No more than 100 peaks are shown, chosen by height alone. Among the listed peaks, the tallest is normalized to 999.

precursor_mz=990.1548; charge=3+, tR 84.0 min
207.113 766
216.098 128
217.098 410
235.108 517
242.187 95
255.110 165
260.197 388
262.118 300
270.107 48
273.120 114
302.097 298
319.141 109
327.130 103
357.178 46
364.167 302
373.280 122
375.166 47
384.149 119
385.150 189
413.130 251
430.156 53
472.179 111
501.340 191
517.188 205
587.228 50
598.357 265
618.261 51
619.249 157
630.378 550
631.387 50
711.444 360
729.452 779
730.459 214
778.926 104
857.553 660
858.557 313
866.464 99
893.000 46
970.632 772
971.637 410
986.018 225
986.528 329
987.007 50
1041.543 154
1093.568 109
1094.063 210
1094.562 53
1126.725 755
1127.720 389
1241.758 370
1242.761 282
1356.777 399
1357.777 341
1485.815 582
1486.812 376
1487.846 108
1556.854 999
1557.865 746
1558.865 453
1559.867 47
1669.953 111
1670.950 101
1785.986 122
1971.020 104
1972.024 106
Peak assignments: a2 = 207.113, internal-SQ = 216.098, b2-H2O = 217.098, b2 = 235.108, y2-H2O = 242.187, internal-NGT-H2O = 255.110, y2 = 260.197, internal-FN = 262.118, internal-NGT = 273.120, internal-GED = 302.097, internal-FNG = 319.141, internal-VEQ = 357.178, b3-H2O = 364.167, y3 = 373.280, internal-QGED = 430.156, y4 = 501.340, y5 = 630.378, y5 isotope = 631.387, y6-H2O = 711.444, y6 = 729.452, y6 isotope = 730.459, y14++ = 778.926, y7 = 857.553, y7 isotope = 858.557, y16++ = 893.000, y8 = 970.632, y8 isotope = 971.637, y18++ = 986.018, y18++ isotope = 986.528, y19-NH3++ = 1041.543, y20++ = 1093.568, y20++ isotope = 1094.063, y20++ 2nd isotope = 1094.562, y10 = 1126.725, y10 isotope = 1127.720, y11 = 1241.758, y11 isotope = 1242.761, y12 = 1356.777, y12 isotope = 1357.777, y13 = 1485.815, y13 isotope = 1486.812, y14 = 1556.854, y14 isotope = 1557.865, y14 2nd isotope = 1558.865, y14 3rd isotope = 1559.867, y15 = 1669.953, y15 isotope = 1670.950, y18 = 1971.020, y18 isotope = 1972.024
Hits:
#1 FSFNGTESQGEDIAEDDGVLKVEQLLK | 99%
Mods: none
Formula: C129H202N32O48
Theoretical neutral mass: 2967.4349 Da
Precursor mass error: +2.6 ppm
Share of listed intensity explained: 89%
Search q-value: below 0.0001
Neutral mass: 2967.443 Da
Order taken from the database: F1-S2, F3-E7, S8-Q9, G10-E11, G18-V19, L26-K27

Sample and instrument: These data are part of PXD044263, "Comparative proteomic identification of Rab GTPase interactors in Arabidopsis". The sample derives from Arabidopsis thaliana. Enzymatic digestion was performed using trypsin. The instrument in this experiment was Q Exactive.